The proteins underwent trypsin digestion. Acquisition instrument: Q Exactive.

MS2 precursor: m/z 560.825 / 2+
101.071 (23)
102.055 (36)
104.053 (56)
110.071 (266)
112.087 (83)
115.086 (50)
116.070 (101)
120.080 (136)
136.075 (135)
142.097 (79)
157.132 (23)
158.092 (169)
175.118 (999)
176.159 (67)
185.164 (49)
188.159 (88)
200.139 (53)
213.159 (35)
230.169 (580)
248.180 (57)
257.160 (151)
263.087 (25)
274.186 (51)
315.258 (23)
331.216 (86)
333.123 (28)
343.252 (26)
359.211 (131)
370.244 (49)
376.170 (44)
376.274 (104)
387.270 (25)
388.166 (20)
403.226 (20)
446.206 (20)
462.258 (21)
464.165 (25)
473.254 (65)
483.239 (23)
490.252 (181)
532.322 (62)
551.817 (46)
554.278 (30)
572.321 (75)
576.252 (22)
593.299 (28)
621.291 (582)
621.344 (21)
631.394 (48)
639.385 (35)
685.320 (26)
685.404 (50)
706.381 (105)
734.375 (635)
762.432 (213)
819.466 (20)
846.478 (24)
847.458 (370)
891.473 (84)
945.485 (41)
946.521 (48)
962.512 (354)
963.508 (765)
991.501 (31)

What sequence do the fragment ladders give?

Precursor neutral mass is 1119.635 Da (m/z 560.825, charge state 2+).

From the C-terminus, the y series, with water plus one proton (19.018) as its origin:
y1 175.118: +156.100 = R
y2 274.186: +99.068 = V
y3 387.270: +113.084 = L/I
y5 631.394: +244.124 = a gap, perhaps F + P, or L/I + M
y6 762.432: +131.038 = M
Last y ion to whole peptide (MH+): 358.21 = E with the terminal +229.16

The b ladder begins at 1.007 (a proton) and is read from the N-terminus:
b1 359.211: +358.204 = E with the terminal +229.16
b2 490.252: +131.041 = M
b3 621.291: +131.039 = M
b4 734.375: +113.084 = L/I
b5 847.458: +113.083 = L/I
b6 946.521: +99.063 = V
Last b ion to MH+ minus water: 156.11 = R

Result: (tmt)-EMMIIVR, 1119.635 Da (calculated). Caveat: nothing in these steps tells L from I.

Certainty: 99%
Explained peaks: Imm-E at 102.055, Imm-M at 104.053, Imm-R-NH3 at 112.087, y1-NH3 at 158.092, y1 at 175.118, internal IV-CO at 185.164, internal IV at 213.159, tag ion at 230.169, y2-NH3 at 257.160, internal MM at 263.087, y2 at 274.186, a1 at 331.216, b1 at 359.211, y3-NH3 at 370.244, internal MMI at 376.170, y3 at 387.270, a2 at 462.258, b2 at 490.252, parent-H2O^2+ at 551.817, a3 at 593.299, b3 at 621.291, y5 at 631.394, a4 at 706.381, b4 at 734.375, y6 at 762.432, a5 at 819.466, b5 at 847.458, b6 at 946.521